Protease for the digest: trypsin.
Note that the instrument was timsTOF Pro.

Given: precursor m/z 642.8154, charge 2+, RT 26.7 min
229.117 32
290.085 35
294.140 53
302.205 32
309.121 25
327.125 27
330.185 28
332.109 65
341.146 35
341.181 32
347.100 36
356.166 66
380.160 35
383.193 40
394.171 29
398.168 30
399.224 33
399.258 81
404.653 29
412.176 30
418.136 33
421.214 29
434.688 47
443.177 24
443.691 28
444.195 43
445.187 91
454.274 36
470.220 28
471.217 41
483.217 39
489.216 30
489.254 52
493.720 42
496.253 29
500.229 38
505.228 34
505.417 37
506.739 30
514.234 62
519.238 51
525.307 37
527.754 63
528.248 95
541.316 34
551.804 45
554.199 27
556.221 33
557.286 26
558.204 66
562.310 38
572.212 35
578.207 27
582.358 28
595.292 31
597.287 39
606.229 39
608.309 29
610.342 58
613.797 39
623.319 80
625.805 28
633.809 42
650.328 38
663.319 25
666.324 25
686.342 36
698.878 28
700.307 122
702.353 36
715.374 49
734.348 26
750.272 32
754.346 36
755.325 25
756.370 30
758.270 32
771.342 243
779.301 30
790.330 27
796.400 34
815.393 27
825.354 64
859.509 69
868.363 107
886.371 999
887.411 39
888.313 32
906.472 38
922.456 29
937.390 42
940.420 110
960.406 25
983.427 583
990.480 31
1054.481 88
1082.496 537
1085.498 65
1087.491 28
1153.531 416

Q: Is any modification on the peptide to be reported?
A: Yes, as follows: carbamidomethylation on C4.

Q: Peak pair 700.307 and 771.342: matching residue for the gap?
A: gap=71.035; residue=alanine (A); residue mass=71.037

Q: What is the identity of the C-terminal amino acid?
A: Leucine or isoleucine (L/I)

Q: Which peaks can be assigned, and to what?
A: 886.37 (b9); 983.43 (b10); 1082.50 (b11); 1153.53 (b12); 771.34 (b8); 700.31 (b7); 868.36 (b9-H2O); 399.26 (y4); 1085.50 (y11); 434.69 (b9-H2O(2+)); 633.81 (precursor-H2O(2+)); 383.19 (internal ADPV); 483.22 (b10-H2O(2+)); 347.10 (internal EC[Carbamidomethyl]G); 341.15 (internal PGAD); 418.14 (internal AEC[Carbamidomethyl]G); 302.21 (y3); 489.22 (b4); 443.69 (b9(2+))

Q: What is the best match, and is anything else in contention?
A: KAEC[Carbamidomethyl]GPGADPVAL 99%

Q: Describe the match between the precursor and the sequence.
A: A theoretical m/z of 642.8163 puts the error at -1.4 ppm.

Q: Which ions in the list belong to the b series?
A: b4, b7, b8, b9, b10, b11 and b12.

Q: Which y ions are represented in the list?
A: y3, y4 and y11.

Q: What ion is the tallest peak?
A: m/z 886.371 represents b9, namely the first 9 residues (KAECGPGAD), charge 1+.